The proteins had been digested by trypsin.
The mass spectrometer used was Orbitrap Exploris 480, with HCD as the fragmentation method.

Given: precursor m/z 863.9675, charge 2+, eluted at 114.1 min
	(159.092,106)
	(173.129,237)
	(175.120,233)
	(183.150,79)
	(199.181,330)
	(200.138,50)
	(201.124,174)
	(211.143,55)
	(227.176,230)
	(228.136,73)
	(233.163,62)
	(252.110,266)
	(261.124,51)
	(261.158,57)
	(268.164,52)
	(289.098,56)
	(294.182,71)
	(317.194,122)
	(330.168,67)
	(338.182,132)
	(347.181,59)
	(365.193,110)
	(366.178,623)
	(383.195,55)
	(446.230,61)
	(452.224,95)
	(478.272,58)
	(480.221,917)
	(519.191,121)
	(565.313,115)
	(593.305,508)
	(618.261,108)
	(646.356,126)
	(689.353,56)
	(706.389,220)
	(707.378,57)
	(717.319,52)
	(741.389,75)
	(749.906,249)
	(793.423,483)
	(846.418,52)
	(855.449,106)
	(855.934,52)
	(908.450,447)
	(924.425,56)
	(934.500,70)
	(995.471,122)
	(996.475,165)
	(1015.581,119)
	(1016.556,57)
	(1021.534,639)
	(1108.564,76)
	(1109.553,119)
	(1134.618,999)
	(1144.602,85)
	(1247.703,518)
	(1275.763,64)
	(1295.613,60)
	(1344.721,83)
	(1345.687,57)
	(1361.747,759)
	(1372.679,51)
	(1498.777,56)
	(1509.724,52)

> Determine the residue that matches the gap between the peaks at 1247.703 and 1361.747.
The gap amounts to 114.044; the matching residue is asparagine (N) at residue mass 114.043.

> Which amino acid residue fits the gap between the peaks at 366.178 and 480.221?
Spacing 114.043 -> asparagine (N), residue mass 114.043.

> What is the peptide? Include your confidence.
(+42.01)-SVHNILLDFSIEAAR - 0.90

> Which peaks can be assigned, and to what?
175.120 -> y1, 199.181 -> internal IL-CO, 200.138 -> internal NI-CO, 201.124 -> a2, 227.176 -> internal IL, 228.136 -> internal NI, 252.110 -> internal HN, 317.194 -> y3, 330.168 -> internal SIE, 338.182 -> a3, 365.193 -> internal HNI, 366.178 -> b3, 452.224 -> a4, 480.221 -> b4, 565.313 -> a5, 593.305 -> b5, 646.356 -> y6, 706.389 -> b6, 741.389 -> b13 2+, 749.906 -> y13 2+, 793.423 -> y7, 855.449 -> parent-NH3 2+, 908.450 -> y8, 934.500 -> b8, 1021.534 -> y9, 1134.618 -> y10, 1247.703 -> y11, 1344.721 -> y12-NH3, 1361.747 -> y12